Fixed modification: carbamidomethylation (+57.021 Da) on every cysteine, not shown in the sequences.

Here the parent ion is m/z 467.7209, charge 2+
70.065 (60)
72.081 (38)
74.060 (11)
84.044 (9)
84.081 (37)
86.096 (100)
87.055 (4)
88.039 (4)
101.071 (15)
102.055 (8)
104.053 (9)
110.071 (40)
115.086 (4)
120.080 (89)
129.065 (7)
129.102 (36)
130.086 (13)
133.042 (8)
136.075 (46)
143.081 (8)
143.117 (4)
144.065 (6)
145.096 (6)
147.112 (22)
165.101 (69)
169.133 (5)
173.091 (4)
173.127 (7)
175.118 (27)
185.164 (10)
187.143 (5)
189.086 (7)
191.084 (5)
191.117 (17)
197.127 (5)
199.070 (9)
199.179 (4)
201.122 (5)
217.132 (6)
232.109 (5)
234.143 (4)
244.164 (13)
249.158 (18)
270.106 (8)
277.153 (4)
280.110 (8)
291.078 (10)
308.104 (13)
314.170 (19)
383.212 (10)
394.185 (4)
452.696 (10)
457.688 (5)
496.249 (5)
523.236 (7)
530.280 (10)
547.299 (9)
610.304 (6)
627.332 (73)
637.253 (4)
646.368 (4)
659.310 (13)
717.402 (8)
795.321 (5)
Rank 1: FCPFAHR
Match probability: 99%
Not ruled out: n/a
PTMs: only the fixed ones
Backbone bonds with an ion: 5 of 6
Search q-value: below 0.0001
From protein: Glutathione S-transferase omega (GSTO1, A0A671WJM6)
Location: 29-35
Protein's organism: Sparus aurata
Observed mass: 933.427 Da
Ions assigned:
70.065 (60) "immonium P"
72.081 (38) "unassigned"
74.060 (11) "unassigned"
84.044 (9) "unassigned"
84.081 (37) "unassigned"
86.096 (100) "unassigned"
87.055 (4) "unassigned"
88.039 (4) "unassigned"
101.071 (15) "unassigned"
102.055 (8) "unassigned"
104.053 (9) "unassigned"
110.071 (40) "immonium H"
115.086 (4) "unassigned"
120.080 (89) "immonium F"
129.065 (7) "unassigned"
129.102 (36) "unassigned"
130.086 (13) "unassigned"
133.042 (8) "immonium C(cam)"
136.075 (46) "unassigned"
143.081 (8) "unassigned"
143.117 (4) "unassigned"
144.065 (6) "unassigned"
145.096 (6) "unassigned"
147.112 (22) "unassigned"
165.101 (69) "unassigned"
169.133 (5) "unassigned"
173.091 (4) "unassigned"
173.127 (7) "unassigned"
175.118 (27) "y1"
185.164 (10) "unassigned"
187.143 (5) "unassigned"
189.086 (7) "unassigned"
191.084 (5) "unassigned"
191.117 (17) "unassigned"
197.127 (5) "unassigned"
199.070 (9) "unassigned"
199.179 (4) "unassigned"
201.122 (5) "unassigned"
217.132 (6) "unassigned"
232.109 (5) "unassigned"
234.143 (4) "unassigned"
244.164 (13) "unassigned"
249.158 (18) "unassigned"
270.106 (8) "unassigned"
277.153 (4) "unassigned"
280.110 (8) "a2"
291.078 (10) "unassigned"
308.104 (13) "b2"
314.170 (19) "y5^2"
383.212 (10) "y3"
394.185 (4) "y6^2"
452.696 (10) "unassigned"
457.688 (5) "unassigned"
496.249 (5) "unassigned"
523.236 (7) "unassigned"
530.280 (10) "y4"
547.299 (9) "unassigned"
610.304 (6) "y5-17"
627.332 (73) "y5"
637.253 (4) "unassigned"
646.368 (4) "unassigned"
659.310 (13) "unassigned"
717.402 (8) "unassigned"
795.321 (5) "unassigned"

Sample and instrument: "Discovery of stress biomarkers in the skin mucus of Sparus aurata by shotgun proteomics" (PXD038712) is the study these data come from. The sample comes from Sparus aurata. Recorded for this sample: material: skin mucus; treatment: repeated net-handling. Protease used: trypsin. What were the spectra measured on? Q Exactive.